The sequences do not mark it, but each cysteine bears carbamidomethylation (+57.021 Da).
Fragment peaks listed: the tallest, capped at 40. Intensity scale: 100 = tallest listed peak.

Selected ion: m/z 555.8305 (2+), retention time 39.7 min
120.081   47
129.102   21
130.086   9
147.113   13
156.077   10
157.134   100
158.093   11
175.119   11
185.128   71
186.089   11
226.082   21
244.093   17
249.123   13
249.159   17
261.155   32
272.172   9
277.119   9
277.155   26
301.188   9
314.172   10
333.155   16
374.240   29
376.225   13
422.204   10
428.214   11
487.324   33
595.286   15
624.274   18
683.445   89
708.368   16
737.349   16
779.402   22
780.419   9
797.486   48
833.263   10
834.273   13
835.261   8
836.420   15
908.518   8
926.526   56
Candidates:
#1 ALENPVLLNK, 0.99
Mods: none
Theoretical neutral mass: 1109.6445 Da
Mass error: +1.8 ppm
Share of listed intensity explained: 62%
From protein: Ubiquitin-like modifier-activating enzyme ATG7 (ATG7, O95352)
Protein positions: 121-130
Interpreted peaks:
mz,ion
147.113,y1
261.155,y2
374.240,y3
487.324,y4
683.445,y6
797.486,y7
926.526,y8
185.128,b2
314.172,b3
428.214,b4
129.102,y1-H2O
130.086,y1-NH3
908.518,y8-H2O
157.134,a2
226.082,int(EN-H2O)
244.093,int(EN)

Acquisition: Species sampled: Homo sapiens. Dissociation method: HCD.